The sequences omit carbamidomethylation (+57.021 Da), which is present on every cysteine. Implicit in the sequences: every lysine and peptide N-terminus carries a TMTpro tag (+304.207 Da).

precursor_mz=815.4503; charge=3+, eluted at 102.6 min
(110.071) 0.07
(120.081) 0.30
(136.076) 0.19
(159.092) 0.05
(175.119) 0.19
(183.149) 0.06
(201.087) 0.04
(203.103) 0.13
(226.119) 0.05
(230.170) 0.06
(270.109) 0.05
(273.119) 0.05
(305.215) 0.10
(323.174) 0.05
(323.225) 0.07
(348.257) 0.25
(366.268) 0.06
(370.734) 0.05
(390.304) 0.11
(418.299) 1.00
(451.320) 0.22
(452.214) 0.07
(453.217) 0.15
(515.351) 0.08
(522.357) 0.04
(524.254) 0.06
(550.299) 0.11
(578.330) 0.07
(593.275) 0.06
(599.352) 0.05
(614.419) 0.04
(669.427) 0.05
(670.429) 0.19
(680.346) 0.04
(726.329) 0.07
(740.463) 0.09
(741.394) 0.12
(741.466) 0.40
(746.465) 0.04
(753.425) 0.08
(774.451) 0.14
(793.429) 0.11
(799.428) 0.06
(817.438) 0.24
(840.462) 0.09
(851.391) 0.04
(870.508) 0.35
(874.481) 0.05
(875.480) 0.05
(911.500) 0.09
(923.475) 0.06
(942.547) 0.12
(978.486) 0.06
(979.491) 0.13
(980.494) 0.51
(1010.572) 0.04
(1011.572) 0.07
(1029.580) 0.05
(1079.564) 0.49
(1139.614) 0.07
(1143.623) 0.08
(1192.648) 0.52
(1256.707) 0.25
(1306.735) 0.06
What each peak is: 418.299 is b1, 120.081 is immonium F, 175.119 is y1, 550.299 is y4, 390.304 is a1, 305.215 is tag ion, 740.463 is b5, 515.351 is b2, 452.214 is internal-PPGAE, 978.486 is y8, 226.119 is internal-PGA, 323.174 is internal-PPGA, 273.119 is y2-NH3, 669.427 is b4
Peptide call: IPPGAEASNILVGELEFLDR
Match probability: 0.90
Mods: only the fixed ones; Theoretical neutral mass: 2443.3283 Da; Error: +0.3 ppm; Protein match: Sodium-driven chloride bicarbonate exchanger (Slc4a10, Q80ZA5); Organism: Rattus norvegicus

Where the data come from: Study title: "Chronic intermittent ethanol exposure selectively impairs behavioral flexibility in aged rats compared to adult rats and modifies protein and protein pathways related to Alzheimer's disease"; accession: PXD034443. Organism of origin: Rattus norvegicus. Digestion: trypsin. The peptides were measured on Q Exactive HF.